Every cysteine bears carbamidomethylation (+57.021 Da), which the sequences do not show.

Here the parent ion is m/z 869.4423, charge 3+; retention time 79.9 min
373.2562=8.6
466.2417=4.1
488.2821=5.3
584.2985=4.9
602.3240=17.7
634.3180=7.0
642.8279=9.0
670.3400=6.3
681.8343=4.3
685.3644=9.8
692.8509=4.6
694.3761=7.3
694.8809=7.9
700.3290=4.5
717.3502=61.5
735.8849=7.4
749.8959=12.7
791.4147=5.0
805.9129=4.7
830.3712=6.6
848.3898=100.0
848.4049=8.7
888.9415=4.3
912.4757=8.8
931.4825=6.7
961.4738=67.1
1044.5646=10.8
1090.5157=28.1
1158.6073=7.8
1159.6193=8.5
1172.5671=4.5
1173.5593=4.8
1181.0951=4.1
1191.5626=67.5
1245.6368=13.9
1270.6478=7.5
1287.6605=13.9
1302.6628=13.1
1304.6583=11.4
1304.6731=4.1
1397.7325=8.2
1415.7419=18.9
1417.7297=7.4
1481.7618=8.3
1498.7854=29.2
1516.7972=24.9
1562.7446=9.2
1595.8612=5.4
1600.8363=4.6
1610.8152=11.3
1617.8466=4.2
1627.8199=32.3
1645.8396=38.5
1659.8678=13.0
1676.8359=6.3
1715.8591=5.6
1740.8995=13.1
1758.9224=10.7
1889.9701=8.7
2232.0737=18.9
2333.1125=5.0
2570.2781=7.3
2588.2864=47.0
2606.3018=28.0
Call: FVKPGDSVTLNSGLTEIMDNDVVR, probability 99%
Modified residues: none
Monoisotopic mass: 2605.3058 Da
Explained intensity: 75%
Cleavages seen: 16 of 23
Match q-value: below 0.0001
Measured neutral mass: 2605.305 Da
Assigned peaks:
- y7, 848.39
- y10, 1191.56
- y8, 961.47
- y6, 717.35
- b16, 1645.84
- b16-H2O, 1627.82
- b15-H2O, 1498.79
- y9, 1090.52
- parent, 2606.30
- b15, 1516.80
- y21, 2232.07
- b14, 1415.74
- y5, 602.32
- b12, 1245.64
- b17-H2O, 1740.90
- b13, 1302.66
- b15-H2O²⁺, 749.90
- y11, 1304.66
- b10, 1044.56
- b17, 1758.92
- y14, 1562.74
- b13-H2O²⁺, 642.83
- b18, 1889.97
- y3, 373.26
- b11 isotope, 1159.62
- b14-H2O, 1397.73
- b11, 1158.61
- b9, 931.48
- y4, 488.28
- b22, 2333.11
- y10-H2O, 1173.56
- y6-NH3, 700.33
- y16²⁺, 888.94
- a16, 1617.85
- b9²⁺, 466.24

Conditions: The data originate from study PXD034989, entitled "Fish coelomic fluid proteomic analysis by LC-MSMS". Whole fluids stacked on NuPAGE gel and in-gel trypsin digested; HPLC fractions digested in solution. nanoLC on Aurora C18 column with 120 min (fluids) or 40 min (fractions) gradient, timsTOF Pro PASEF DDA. Enzyme: trypsin. The instrument was timsTOF Pro.